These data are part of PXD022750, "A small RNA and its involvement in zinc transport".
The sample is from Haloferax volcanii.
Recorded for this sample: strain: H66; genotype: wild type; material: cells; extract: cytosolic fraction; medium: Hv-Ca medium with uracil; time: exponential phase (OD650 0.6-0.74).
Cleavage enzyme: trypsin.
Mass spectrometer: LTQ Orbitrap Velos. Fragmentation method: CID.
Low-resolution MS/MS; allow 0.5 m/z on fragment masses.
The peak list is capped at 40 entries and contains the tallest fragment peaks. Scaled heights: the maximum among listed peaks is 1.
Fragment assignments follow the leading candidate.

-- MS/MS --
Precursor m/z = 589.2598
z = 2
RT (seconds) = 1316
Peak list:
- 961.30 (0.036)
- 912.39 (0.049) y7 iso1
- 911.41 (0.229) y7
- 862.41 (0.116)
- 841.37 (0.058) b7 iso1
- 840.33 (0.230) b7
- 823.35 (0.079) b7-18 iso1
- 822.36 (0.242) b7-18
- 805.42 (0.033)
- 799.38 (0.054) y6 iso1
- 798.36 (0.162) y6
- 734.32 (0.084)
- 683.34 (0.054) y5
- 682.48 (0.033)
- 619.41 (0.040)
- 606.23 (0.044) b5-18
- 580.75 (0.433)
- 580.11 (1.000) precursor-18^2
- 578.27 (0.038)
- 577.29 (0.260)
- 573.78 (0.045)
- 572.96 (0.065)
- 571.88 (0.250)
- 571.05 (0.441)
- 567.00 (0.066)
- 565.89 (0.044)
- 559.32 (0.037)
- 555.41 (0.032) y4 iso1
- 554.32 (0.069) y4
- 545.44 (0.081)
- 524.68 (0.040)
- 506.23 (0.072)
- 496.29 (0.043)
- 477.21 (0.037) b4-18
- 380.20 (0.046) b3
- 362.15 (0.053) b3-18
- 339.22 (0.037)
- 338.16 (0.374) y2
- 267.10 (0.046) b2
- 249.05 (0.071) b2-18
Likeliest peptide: EHLDETDYR [confident, 99%]
Chemical formula: C49H72N14O20; Calculated mass: 1176.5047 Da; Mass error: +0.3 ppm; Intensity explained: 56%; Cleavages seen: 5 of 8; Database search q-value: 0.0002; Taxon: Haloferax volcanii